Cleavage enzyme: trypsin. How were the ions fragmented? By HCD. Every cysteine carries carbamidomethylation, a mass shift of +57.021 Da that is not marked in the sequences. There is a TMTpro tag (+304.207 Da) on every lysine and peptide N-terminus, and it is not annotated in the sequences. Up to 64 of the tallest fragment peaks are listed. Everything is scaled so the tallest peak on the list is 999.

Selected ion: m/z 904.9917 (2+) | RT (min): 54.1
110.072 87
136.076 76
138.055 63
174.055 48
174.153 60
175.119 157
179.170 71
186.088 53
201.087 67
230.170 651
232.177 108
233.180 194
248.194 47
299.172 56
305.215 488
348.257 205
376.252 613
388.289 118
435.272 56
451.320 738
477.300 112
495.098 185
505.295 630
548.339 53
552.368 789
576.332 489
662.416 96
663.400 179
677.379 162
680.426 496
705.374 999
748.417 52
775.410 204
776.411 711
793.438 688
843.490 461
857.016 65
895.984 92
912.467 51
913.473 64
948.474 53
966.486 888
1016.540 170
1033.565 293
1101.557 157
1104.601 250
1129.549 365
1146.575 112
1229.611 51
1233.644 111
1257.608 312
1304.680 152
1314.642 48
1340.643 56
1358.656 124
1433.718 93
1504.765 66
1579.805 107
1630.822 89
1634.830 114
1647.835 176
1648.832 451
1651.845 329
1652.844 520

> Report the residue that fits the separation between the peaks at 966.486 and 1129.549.
Observed difference: 163.063. Matching residue: tyrosine (Y). Residue mass: 163.063.

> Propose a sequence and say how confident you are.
{"AEAEAW[+3.9949]YQTK": "90%"}

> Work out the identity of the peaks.
705.374 [b4], 966.486 [b6], 552.368 [y2], 451.320 [y1], 776.411 [b5], 505.295 [b2], 376.252 [b1], 680.426 [y3], 576.332 [b3], 305.215 [intact tag], 843.490 [y4], 1129.549 [b7], 1257.608 [b8], 1033.565 [y5], 1104.601 [y6], 348.257 [a1], 663.400 [y3-NH3], 1016.540 [y5-NH3], 677.379 [a4], 1101.557 [a7], 1304.680 [y8], 1358.656 [b9], 477.300 [a2], 1233.644 [y7], 662.416 [y3-H2O], 1433.718 [y9], 895.984 [p-H2O++], 136.076 [immonium Y], 201.087 [internal EA], 1340.643 [b9-H2O], 948.474 [b6-H2O], 548.339 [a3], 748.417 [a5], 1229.611 [a8]